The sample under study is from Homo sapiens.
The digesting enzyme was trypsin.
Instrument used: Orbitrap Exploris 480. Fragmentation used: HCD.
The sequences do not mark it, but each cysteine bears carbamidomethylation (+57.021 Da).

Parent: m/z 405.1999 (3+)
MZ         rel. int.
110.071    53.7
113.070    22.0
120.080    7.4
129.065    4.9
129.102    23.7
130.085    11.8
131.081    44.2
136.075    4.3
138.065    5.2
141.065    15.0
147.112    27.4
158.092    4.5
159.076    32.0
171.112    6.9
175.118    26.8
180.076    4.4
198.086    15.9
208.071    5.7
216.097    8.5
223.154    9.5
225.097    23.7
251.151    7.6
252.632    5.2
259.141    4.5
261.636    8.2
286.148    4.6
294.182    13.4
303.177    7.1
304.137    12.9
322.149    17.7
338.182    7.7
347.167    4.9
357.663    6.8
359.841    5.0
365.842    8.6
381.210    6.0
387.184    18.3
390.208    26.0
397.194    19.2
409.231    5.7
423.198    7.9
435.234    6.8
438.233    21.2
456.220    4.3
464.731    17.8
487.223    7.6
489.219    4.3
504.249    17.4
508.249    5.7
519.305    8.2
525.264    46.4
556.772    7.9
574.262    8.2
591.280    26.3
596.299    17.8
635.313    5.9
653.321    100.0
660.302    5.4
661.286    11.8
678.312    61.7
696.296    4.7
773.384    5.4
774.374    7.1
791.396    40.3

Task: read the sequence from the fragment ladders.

The precursor m/z of 405.1999 at charge 3+ translates to a neutral mass of 1212.578 Da.

y ladder, starting at 19.018 for water plus a proton, read from the C-terminus:
y1 175.118: +156.100 = R
y2 303.177: +128.059 = Q
y3 390.208: +87.031 = S
y4 504.249: +114.041 = N
y5 591.280: +87.031 = S
y6 678.312: +87.032 = S
y7 791.396: +113.084 = L/I
Difference between MH+ and the last y ion: 422.19 = a gap of unknown composition

Reading, N- to C-terminus: (422.19 Da)LSSNSQR (unresolved stretches are given as masses). Any L could be I.

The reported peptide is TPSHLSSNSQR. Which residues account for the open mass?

Gap 422.19 -> TPSH (422.191)
Peptide mass: 1212.585 Da (calculated).

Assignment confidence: secure
Assignments: 175.118 (y1) | 303.177 (y2) | 390.208 (y3) | 504.249 (y4) | 252.632 (y4^2) | 591.280 (y5) | 678.312 (y6) | 791.396 (y7) | 464.731 (y8^2) | 508.249 (y9^2) | 556.772 (y10^2) | 423.198 (b4) | 456.220 (b9^2) | 158.092 (y1-17) | 286.148 (y2-17) | 487.223 (y4-17) | 574.262 (y5-17) | 660.302 (y6-18) | 661.286 (y6-17) | 773.384 (y7-18) | 774.374 (y7-17) | 171.112 (a2) | 304.137 (int(PSH-18)) | 322.149 (int(PSH)) | 338.182 (int(SHL)) | 435.234 (int(PSHL)) | 110.071 (immonium H)